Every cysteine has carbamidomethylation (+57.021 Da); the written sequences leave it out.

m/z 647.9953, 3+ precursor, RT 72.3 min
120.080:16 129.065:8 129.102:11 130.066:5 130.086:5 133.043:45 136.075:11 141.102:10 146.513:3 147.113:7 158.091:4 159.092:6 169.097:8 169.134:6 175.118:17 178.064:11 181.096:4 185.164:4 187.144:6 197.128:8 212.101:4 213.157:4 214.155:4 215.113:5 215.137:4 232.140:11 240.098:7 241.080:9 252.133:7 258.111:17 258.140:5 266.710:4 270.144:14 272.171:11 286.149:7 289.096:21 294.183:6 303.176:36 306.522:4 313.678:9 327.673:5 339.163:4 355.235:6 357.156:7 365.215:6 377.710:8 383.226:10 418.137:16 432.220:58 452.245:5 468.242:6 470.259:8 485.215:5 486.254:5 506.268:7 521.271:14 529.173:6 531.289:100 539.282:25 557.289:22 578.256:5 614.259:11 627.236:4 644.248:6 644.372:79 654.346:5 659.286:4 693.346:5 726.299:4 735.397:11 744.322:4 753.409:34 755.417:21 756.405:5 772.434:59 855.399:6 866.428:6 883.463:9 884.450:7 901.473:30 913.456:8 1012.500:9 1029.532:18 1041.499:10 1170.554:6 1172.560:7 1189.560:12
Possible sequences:
#1 APTISSPVCQEQLVEAGR (near certain)
PTMs: only the fixed ones
Molecular formula: C81H136N24O29S
Calculated mass: 1940.9626 Da
Mass error: +0.8 ppm
Explained intensity: 77%
Protein match: Talin-1 (TLN1, Q9Y490)
Species: Homo sapiens
Measured neutral mass: 1940.964 Da
Peak labels: 129.065 AG internal | 133.043 Imm-C(cam) | 141.102 a2 | 158.091 y1-NH3 | 169.097 b2 | 169.134 PV-CO internal | 175.118 y1 | 187.144 TI-CO internal | 197.128 PV internal | 215.113 y2-NH3 | 215.137 TI internal | 232.140 y2 | 240.098 QE-H2O internal | 252.133 b3-H2O | 258.111 QE internal | 270.144 b3 | 286.149 y3-NH3 | 289.096 CQ internal | 303.176 y3 | 355.235 a4 | 357.156 PVC internal | 365.215 b4-H2O | 377.710 y7-H2O++ | 383.226 b4 | 418.137 CQE internal | 432.220 y4 | 452.245 b5-H2O | 470.259 b5 | 485.215 PVCQ internal | 486.254 PTISS internal | 506.268 y9-H2O++ | 531.289 y5 | 539.282 b6-H2O | 557.289 b6 | 614.259 PVCQE internal | 644.372 y6 | 654.346 b7 | 693.346 y12++ | 735.397 b8-H2O | 753.409 b8 | 772.434 y7 | 883.463 y8-H2O | 884.450 y8-NH3 | 901.473 y8 | 913.456 b9 | 1012.500 y9-NH3 | 1029.532 y9 | 1041.499 b10 | 1170.554 b11 | 1189.560 y10

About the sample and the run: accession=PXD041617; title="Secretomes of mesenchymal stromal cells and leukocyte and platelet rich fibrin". Derived from Homo sapiens. Sample conditions: material: L-PRF conditioned medium; extract: conditioned medium, 3 kDa ultrafiltration. For digestion, trypsin was used. Acquired on LTQ Orbitrap Elite with HCD.